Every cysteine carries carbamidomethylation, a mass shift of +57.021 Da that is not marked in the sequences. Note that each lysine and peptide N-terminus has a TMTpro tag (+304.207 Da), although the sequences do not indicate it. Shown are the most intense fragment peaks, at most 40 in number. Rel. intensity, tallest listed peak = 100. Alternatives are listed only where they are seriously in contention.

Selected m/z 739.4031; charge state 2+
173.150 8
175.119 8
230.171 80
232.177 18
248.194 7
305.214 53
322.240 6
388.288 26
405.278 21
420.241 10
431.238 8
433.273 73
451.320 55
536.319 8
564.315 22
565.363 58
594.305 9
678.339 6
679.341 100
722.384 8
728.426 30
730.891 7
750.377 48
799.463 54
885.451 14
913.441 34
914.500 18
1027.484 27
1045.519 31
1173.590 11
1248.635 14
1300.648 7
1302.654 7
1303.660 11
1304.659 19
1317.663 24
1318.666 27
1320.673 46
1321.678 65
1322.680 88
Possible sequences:
1. QMDAYNK 99%
Modified residues: only the fixed ones | Formula: C52[13C]14H106N12[15N]4O19S | Theoretical neutral mass: 1476.7892 Da | Intensity explained: 52% | Backbone bonds with an ion: 6 of 6 | Residues the ladder does not order: none
Matched peaks:
- intact tag, 305.21
- a1, 405.28
- b1, 433.27
- y1, 451.32
- a2, 536.32
- b2, 564.32
- y2, 565.36
- b3, 679.34
- a4, 722.38
- y3, 728.43
- p-NH3++, 730.89
- b4, 750.38
- y4, 799.46
- a5, 885.45
- b5, 913.44
- b6, 1027.48

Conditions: This sample is of Arabidopsis thaliana origin. The sample: material: seedlings; medium: MS solid medium. The digest was prepared with trypsin. Instrument: Q Exactive HF (fragmentation by HCD).